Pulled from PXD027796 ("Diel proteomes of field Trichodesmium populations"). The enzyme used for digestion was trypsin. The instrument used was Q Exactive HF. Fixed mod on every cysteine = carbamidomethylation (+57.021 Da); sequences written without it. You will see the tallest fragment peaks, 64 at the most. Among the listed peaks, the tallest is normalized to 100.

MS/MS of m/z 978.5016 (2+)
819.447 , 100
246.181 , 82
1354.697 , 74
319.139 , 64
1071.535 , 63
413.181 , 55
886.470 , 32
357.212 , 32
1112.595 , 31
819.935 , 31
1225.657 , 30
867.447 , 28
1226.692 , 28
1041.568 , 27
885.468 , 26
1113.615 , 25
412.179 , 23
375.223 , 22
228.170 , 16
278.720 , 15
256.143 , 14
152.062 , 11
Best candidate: FGNPWEIARPGEQVEVK
Est. probability: 0.90
Theoretical neutral mass: 1954.9901 Da | Bond coverage: 6 of 16 | Neutral mass: 1954.989 Da | Order not shown by the fragments: F1-N3, P4-I7, P10-V14, V16-K17
Identified fragments:
819.447 , 100 n/a
246.181 , 82 y2
1354.697 , 74 n/a
319.139 , 64 b3
1071.535 , 63 b9
413.181 , 55 int PWE
886.470 , 32 n/a
357.212 , 32 y3-H2O
1112.595 , 31 y10
819.935 , 31 n/a
1225.657 , 30 n/a
867.447 , 28 n/a
1226.692 , 28 n/a
1041.568 , 27 y9
885.468 , 26 y8
1113.615 , 25 n/a
412.179 , 23 int PGEQ
375.223 , 22 y3
228.170 , 16 y2-H2O
278.720 , 15 n/a
256.143 , 14 n/a
152.062 , 11 n/a